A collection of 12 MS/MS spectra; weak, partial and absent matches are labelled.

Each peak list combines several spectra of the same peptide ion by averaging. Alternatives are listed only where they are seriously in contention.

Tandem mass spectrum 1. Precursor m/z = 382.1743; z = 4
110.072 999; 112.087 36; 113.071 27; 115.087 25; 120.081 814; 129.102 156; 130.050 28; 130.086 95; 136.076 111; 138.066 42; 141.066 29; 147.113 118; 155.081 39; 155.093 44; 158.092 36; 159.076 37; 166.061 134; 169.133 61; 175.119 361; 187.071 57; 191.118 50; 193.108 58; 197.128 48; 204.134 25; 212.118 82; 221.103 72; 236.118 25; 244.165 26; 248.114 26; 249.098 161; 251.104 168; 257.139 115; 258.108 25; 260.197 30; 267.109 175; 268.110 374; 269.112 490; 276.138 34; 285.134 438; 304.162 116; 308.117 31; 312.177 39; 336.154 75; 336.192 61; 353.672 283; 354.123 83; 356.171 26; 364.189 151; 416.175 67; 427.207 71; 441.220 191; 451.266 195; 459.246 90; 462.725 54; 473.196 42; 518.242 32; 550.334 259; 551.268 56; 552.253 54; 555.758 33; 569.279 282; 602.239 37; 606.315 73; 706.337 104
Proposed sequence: FHMGEAFHQHER, almost certain
Species: Escherichia coli
Peak assignments: 110.072 = Imm-H, 120.081 = Imm-F, 285.134 = b2+, 175.119 = y1+, 353.672 = y5++, 569.279 = y4+, 441.220 = y3+, 267.109 = int. HE, 249.098 = int. HE-H2O, 304.162 = y2+, 257.139 = a2+, 706.337 = y5+, 427.207 = y6++, 416.175 = b3+, 187.071 = int. GE, 551.268 = y4-H2O+, 462.725 = y7++, 552.253 = y4-NH3+, 473.196 = b4+, 602.239 = b5+, 159.076 = int. GE-CO, 158.092 = y1-NH3+, 112.087 = Imm-R-NH3, 276.138 = y4-H2O++, 555.758 = y9++, 518.242 = y8-H2O++, 356.171 = int. AFH, 258.108 = int. GEA, 236.118 = y5+++

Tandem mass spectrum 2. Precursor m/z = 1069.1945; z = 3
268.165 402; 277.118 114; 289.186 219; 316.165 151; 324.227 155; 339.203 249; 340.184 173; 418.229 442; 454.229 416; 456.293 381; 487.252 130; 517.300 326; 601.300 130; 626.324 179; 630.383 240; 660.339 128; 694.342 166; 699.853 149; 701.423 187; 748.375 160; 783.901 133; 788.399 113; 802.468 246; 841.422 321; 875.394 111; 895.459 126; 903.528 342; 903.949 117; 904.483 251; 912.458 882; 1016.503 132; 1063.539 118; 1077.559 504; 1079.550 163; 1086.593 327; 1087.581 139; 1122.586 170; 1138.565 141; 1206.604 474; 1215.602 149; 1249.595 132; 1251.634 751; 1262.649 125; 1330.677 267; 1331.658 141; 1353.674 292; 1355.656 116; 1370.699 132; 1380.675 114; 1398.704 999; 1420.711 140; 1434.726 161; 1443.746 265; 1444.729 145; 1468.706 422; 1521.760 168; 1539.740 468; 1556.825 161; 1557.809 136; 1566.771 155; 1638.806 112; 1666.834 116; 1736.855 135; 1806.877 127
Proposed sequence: FFSTSQLGQAAPSFGGTTGTLQDAFDLEALK, about even
Peak assignments: 418.229 = y7++, 1353.674 = y27-NH3++, 1521.760 = y14+, 1420.711 = y13+, 1736.855 = y17+, 1262.649 = y11+

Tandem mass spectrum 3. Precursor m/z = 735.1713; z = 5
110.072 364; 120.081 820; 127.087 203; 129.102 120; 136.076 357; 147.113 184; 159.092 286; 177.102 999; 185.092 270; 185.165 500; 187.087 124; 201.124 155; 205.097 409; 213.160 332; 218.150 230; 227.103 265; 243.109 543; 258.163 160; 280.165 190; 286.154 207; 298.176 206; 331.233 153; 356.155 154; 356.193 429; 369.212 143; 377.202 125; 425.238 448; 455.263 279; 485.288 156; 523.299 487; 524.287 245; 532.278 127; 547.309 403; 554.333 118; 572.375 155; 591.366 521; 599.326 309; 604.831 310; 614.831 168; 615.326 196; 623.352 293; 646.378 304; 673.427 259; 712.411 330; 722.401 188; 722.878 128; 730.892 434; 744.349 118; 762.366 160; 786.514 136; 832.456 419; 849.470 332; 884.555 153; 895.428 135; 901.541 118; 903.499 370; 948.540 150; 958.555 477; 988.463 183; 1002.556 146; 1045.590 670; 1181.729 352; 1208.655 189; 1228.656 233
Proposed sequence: GFEEIC(cam)HALADIATTHQDIQ(deam)IVYPVHLNPNVR, about even; GFEEIC(cam)HALADIATTHQ(deam)DIQIVYPVHLNPNVR, about even
Species: Escherichia coli
Peak assignments (best match): 177.102 = a2+, 120.081 = Imm-F, 1045.590 = y9+, 523.299 = y9++, 425.238 = y7++, 205.097 = b2+, 110.072 = Imm-H, 136.076 = Imm-Y, 849.470 = y7+, 712.411 = y6+, 604.831 = y10++, 599.326 = y5+, 1208.655 = y10+, 485.288 = y4+, 948.540 = y8+, 187.087 = b2-H2O+

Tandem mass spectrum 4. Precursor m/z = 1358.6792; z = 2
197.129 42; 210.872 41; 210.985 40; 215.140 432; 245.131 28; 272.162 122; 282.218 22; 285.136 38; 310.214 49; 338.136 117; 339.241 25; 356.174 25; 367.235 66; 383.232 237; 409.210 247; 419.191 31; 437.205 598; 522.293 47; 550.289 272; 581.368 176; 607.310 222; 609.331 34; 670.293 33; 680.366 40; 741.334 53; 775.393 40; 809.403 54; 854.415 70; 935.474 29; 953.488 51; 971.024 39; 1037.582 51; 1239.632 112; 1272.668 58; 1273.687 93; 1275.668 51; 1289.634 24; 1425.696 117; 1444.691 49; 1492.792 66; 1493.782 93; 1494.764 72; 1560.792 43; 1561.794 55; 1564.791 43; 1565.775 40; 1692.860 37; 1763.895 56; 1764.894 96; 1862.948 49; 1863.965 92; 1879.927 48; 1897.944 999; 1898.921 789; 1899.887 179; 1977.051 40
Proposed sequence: FHANEAAIVAQAGYPAAVTIATN(deam)MAGR, highly likely
Species: Escherichia coli
Peak assignments: 1425.696 = b14-H2O+, 1764.894 = b18-NH3+, 1273.687 = y13+, 1493.782 = y15+, 1863.965 = y19+ iso1, 1494.764 = y15+ iso1, 854.415 = b8+, 1763.895 = y18+, 741.334 = b7+, 953.488 = b9+, 1862.948 = y19+, 1564.791 = y16+, 1565.775 = y16+ iso1, 285.136 = b2+, 1692.860 = y17+, 670.293 = b6+, 935.474 = y9+, 356.174 = b3+

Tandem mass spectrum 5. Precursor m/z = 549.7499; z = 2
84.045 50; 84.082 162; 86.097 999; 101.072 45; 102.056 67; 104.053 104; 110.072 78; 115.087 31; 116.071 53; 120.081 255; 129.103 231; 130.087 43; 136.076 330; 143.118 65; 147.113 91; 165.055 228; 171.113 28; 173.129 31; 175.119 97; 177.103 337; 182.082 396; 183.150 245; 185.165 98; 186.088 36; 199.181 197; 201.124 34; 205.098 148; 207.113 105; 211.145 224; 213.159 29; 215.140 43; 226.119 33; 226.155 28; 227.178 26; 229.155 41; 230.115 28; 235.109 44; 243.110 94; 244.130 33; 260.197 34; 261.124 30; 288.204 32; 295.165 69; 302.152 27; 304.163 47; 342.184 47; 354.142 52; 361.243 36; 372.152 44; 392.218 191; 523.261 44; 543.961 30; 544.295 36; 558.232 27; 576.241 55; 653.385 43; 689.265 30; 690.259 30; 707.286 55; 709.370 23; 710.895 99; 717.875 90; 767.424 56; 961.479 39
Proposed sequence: GFEGGQMPLY, almost certain
Species: Escherichia coli
Peak assignments: 86.097 = Imm-L/I, 182.082 = y1+, 177.103 = a2+, 136.076 = Imm-Y, 120.081 = Imm-F, 183.150 = int. PL-CO, 211.145 = int. PL, 392.218 = y3+, 205.098 = b2+, 104.053 = Imm-M, 243.110 = int. GGQ, 295.165 = y2+, 102.056 = Imm-E, 576.241 = b6+, 707.286 = b7+, 84.045 = Imm-E-H2O, 342.184 = int. MPL, 101.072 = Imm-Q, 523.261 = y4+, 372.152 = int. EGGQ, 186.088 = int. GQ, 690.259 = b7-NH3+, 689.265 = b7-H2O+, 558.232 = b6-H2O+

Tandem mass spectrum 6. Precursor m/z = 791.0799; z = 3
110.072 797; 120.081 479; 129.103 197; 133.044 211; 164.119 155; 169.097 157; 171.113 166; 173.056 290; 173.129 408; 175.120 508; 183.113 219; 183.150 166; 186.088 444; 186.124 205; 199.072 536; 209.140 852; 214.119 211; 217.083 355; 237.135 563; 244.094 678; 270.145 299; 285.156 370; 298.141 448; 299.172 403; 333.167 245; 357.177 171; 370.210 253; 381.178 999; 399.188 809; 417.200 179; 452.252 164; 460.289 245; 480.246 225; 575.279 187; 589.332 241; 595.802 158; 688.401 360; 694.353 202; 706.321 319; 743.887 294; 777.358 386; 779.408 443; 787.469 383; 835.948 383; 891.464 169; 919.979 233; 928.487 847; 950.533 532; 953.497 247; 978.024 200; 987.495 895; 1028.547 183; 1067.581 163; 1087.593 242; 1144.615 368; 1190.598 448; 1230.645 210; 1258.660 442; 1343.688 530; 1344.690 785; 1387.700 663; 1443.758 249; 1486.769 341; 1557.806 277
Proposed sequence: ESVTVGQLAVENGHYVVETLAR, almost certain
Peak assignments: 928.487 = y17++, 399.188 = b4-H2O+, 110.072 = Imm-H, 244.094 = int. EN, 1387.700 = y12+, 199.072 = b2-H2O+, 950.533 = y8+, 175.120 = y1+, 298.141 = b3-H2O+, 186.088 = int. GQ, 779.408 = y14++, 1258.660 = y11+, 299.172 = int. GQL, 787.469 = y7+, 835.948 = y15++, 285.156 = int. VGQ, 1144.615 = y10+, 688.401 = y6+, 217.083 = b2+, 1486.769 = y13+, 743.887 = y13++, 1557.806 = y14+, 370.210 = int. GQLA, 460.289 = y4+, 1087.593 = y9+, 589.332 = y5+, 919.979 = y17-NH3++, 694.353 = y12++, 978.024 = y18++, 1028.547 = y19++, 417.200 = b4+, 891.464 = y16-NH3++, 171.113 = int. AV

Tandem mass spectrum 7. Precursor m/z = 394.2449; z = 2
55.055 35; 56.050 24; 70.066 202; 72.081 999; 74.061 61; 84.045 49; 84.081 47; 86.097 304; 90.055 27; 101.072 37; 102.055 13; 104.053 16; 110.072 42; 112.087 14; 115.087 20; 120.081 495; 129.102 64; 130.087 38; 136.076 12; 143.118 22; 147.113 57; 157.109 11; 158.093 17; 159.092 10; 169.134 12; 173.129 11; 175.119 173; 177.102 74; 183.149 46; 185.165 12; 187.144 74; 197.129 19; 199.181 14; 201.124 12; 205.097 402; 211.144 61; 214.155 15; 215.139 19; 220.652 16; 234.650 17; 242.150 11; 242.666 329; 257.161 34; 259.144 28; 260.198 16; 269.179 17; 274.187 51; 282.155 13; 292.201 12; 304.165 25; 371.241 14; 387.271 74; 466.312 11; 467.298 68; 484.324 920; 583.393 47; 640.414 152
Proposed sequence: FGVPLVR, almost certain
Species: Escherichia coli
Peak assignments: 72.081 = Imm-V, 484.324 = y4+, 120.081 = Imm-F, 205.097 = b2+, 242.666 = y4++, 86.097 = Imm-L/I, 70.066 = Imm-P, 175.119 = y1+, 640.414 = y6+, 387.271 = y3+, 177.102 = a2+, 467.298 = y4-NH3+, 211.144 = int. PL, 274.187 = y2+, 583.393 = y5+, 183.149 = int. PL-CO, 257.161 = y2-NH3+, 304.165 = b3+, 197.129 = int. VP, 158.093 = y1-NH3+, 112.087 = Imm-R-NH3, 292.201 = y5++, 169.134 = int. VP-CO, 466.312 = y4-H2O+, 157.109 = y1-H2O+

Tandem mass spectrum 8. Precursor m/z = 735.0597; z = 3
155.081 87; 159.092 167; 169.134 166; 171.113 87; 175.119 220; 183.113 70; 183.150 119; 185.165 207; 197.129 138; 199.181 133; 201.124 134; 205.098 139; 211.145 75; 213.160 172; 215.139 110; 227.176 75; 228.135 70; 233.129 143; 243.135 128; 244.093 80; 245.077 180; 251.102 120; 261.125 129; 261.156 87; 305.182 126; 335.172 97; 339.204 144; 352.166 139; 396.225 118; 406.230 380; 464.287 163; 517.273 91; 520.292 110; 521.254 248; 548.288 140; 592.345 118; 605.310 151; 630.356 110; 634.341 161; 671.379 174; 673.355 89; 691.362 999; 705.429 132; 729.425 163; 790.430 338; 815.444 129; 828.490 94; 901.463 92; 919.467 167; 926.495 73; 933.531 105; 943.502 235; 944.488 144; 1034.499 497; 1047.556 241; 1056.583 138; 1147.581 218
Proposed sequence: FGFPVGPIQLLDEVGIDTGTK, almost certain
Species: Escherichia coli
Peak assignments: 691.362 = y7+, 1034.499 = y10+, 406.230 = y4+, 790.430 = y8+, 521.254 = y5+, 943.502 = b9+, 1147.581 = y11+, 245.077 = int. DE, 919.467 = y9+, 169.134 = int. PV-CO, 464.287 = int. PVGPI, 634.341 = y6+, 605.310 = b6+, 339.204 = int. PIQ, 548.288 = b5+, 352.166 = b3+, 205.098 = b2+, 197.129 = int. PV, 1056.583 = b10+, 199.181 = int. LL-CO, 815.444 = b8+, 305.182 = y3+, 183.150 = int. PI-CO, 396.225 = int. GPIQ, 592.345 = int. PVGPIQ, 520.292 = a5+, 901.463 = y9-H2O+, 673.355 = y7-H2O+, 155.081 = int. GP, 171.113 = int. GI, 227.176 = int. LL, 211.145 = int. PI, 926.495 = y18++

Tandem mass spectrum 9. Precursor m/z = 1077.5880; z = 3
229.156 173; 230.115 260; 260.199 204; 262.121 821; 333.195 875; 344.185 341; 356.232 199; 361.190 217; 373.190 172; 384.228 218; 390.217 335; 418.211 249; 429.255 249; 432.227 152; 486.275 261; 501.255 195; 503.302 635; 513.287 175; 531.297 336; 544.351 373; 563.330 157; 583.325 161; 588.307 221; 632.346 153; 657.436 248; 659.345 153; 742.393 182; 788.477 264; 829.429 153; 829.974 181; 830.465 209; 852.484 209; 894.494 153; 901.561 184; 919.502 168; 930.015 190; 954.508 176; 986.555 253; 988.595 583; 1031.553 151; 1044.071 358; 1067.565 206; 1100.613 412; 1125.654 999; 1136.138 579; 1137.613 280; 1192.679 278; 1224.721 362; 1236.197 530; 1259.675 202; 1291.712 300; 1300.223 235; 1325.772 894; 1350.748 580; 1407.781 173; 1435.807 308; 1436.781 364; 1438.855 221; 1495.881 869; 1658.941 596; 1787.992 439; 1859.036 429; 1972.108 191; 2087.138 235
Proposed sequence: FGGVGLTQSLALDLAEYGITVHSLMLGNLLK, almost certain
Species: Escherichia coli
Peak assignments: 1125.654 = y10+, 1325.772 = y12+, 333.195 = a4+, 1495.881 = y14+, 262.121 = b3+, 503.302 = a6+, 1658.941 = y15+, 988.595 = y9+, 1350.748 = y25++, 1136.138 = y21++, 1236.197 = y23++, 1787.992 = y16+, 1859.036 = y17+, 1100.613 = y20++, 544.351 = y5+, 1224.721 = y11+, 1044.071 = y19++, 531.297 = b6+, 390.217 = a5+, 1435.807 = y27++, 1291.712 = y24-NH3++, 1192.679 = y22++, 788.477 = y7+, 230.115 = int. TQ, 986.555 = y18++, 418.211 = b5+, 657.436 = y6+, 1300.223 = y24++, 2087.138 = y19+, 1438.855 = y13+, 361.190 = b4+, 830.465 = y15++ iso1, 260.199 = y2+, 1259.675 = b13+, 1972.108 = y18+, 930.015 = y17++, 901.561 = y8+, 742.393 = b8-H2O+, 829.974 = y15++, 513.287 = b6-H2O+, 563.330 = y10++, 632.346 = b7+, 829.429 = b9-H2O+, 894.494 = y16++, 1031.553 = b11+

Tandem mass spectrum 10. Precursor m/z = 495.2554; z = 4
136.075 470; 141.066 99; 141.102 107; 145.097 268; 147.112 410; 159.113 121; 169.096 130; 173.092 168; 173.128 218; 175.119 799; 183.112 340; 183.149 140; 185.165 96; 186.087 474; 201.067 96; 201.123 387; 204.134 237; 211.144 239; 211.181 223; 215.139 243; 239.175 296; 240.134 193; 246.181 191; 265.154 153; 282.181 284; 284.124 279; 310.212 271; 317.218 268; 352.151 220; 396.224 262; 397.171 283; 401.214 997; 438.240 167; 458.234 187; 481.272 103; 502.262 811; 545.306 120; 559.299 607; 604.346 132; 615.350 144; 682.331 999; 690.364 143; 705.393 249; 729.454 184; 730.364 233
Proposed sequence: FRRVEAVMAGMDITPER, highly likely
Species: Escherichia coli
Peak assignments: 682.331 = b12++, 401.214 = y3+, 502.262 = y4+, 175.119 = y1+, 559.299 = b10++, 730.364 = y6+, 615.350 = y5+

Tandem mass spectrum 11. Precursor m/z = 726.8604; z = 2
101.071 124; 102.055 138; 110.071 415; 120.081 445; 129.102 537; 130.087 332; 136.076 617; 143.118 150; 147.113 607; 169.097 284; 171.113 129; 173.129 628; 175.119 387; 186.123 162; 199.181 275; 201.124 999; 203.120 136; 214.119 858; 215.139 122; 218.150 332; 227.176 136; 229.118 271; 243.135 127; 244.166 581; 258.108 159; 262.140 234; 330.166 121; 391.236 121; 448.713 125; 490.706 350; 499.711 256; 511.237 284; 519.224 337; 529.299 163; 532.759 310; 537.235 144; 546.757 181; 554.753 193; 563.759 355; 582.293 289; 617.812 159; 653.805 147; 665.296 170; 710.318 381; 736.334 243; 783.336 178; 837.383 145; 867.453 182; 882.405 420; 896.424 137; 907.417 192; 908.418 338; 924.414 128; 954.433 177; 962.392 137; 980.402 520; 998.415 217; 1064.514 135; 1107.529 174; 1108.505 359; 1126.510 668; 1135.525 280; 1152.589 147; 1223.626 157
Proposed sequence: GGVIPGEYIPAVDK + a potassium ion in place of a proton (+37.956 Da) (site open), highly likely
Species: Escherichia coli
Peak assignments: 214.119 = b3+, 1126.510 = y10+, 136.076 = Imm-Y, 147.113 = y1+, 129.102 = y1-H2O+, 1108.505 = y10-H2O+, 563.759 = y10++, 130.087 = y1-NH3+, 262.140 = y2+, 554.753 = y10-H2O++, 954.433 = y8-H2O+, 529.299 = y5+, 186.123 = a3+, 896.424 = a9+, 924.414 = b9+

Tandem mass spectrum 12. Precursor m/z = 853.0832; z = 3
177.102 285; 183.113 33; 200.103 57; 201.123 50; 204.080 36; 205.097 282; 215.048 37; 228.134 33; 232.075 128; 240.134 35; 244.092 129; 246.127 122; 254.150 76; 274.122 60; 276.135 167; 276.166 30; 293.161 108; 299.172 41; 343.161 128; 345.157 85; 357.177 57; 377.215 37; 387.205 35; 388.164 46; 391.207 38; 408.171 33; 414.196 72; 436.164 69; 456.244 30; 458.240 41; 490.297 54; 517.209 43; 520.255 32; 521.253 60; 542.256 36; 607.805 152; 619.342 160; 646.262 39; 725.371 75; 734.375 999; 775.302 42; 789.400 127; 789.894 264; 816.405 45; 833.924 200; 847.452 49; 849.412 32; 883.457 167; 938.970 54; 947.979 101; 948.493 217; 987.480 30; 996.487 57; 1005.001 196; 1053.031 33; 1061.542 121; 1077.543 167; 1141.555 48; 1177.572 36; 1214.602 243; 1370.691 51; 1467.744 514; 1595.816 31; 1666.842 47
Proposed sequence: GFAC(cam)LNEVAQPGVHETLDELTTR, almost certain
Species: Escherichia coli
Peak assignments: 734.375 = y6+, 1467.744 = y13+, 177.102 = a2+, 205.097 = b2+, 789.894 = y14-NH3++, 1214.602 = y10+, 948.493 = y8+, 833.924 = y15++, 1005.001 = y18++, 1077.543 = y9+, 276.135 = b3+, 883.457 = y16++, 619.342 = y5+, 607.805 = y10++, 244.092 = int. NE, 343.161 = int. NEV, 232.075 = int. AC(cam), 789.400 = y14-H2O++, 246.127 = int. C(cam)L-CO, 1061.542 = y19++, 947.979 = y17++, 345.157 = int. AC(cam)L, 254.150 = int. PGV, 725.371 = y13-H2O++, 414.196 = int. NEVA, 436.164 = b4+, 274.122 = int. C(cam)L, 357.177 = int. LNE, 996.487 = y18-NH3++, 200.103 = int. AQ, 490.297 = y4+, 938.970 = y17-H2O++, 1370.691 = y12+, 847.452 = y7+, 1666.842 = y15+, 388.164 = int. C(cam)LN, 517.209 = int. C(cam)LNE, 775.302 = b7-NH3+, 299.172 = int. VAQ, 646.262 = b6-NH3+, 391.207 = int. PGVH, 377.215 = y3+, 204.080 = int. AC(cam)-CO, 1053.031 = y19-NH3++, 228.134 = int. LN, 408.171 = a4+, 520.255 = int. PGVHE, 1595.816 = y14+, 276.166 = y2+, 456.244 = int. LNEV

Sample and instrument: Derived from Escherichia coli. The technique used to fragment the peptides was HCD.